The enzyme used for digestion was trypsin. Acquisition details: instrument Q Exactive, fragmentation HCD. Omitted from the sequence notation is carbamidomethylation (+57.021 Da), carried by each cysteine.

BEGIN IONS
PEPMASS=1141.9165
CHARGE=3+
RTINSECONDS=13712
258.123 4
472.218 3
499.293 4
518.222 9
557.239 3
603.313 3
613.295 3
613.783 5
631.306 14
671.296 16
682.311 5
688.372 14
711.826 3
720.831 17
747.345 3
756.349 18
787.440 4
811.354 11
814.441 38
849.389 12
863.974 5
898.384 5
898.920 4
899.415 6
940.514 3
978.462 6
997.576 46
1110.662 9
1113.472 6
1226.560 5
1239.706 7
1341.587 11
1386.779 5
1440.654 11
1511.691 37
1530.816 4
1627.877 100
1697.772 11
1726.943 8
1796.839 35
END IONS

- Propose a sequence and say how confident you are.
  HGVDTTAESSQLDVAWVPGSFELPLVSQNLAR
Certainty: good, 90%

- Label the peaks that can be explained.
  [(1627.877, "y15"), (997.576, "y9"), (814.441, "y15++"), (1511.691, "b15"), (1796.839, "b17"), (756.349, "b15++"), (720.831, "b14++"), (671.296, "b13++"), (688.372, "y6"), (631.306, "PGSFEL internal"), (849.389, "b16++"), (1697.772, "b16"), (811.354, "b8"), (1341.587, "b13"), (1440.654, "b14"), (518.222, "PGSFE internal"), (1110.662, "y10"), (1726.943, "y16"), (1239.706, "y11"), (899.415, "b17++ M+1"), (1113.472, "b11"), (1226.560, "b12"), (863.974, "y16++"), (613.783, "b12++"), (1386.779, "y12"), (682.311, "b7"), (898.384, "b9"), (787.440, "y7"), (1530.816, "y14"), (499.293, "y9++"), (258.123, "AW internal"), (898.920, "b17++"), (747.345, "b15-H2O++"), (557.239, "b11++"), (711.826, "b14-H2O++"), (472.218, "DVAW internal")]

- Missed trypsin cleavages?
  No, none.

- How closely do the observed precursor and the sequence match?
  The m/z calculates to 1141.9108, so the error is +5.0 ppm.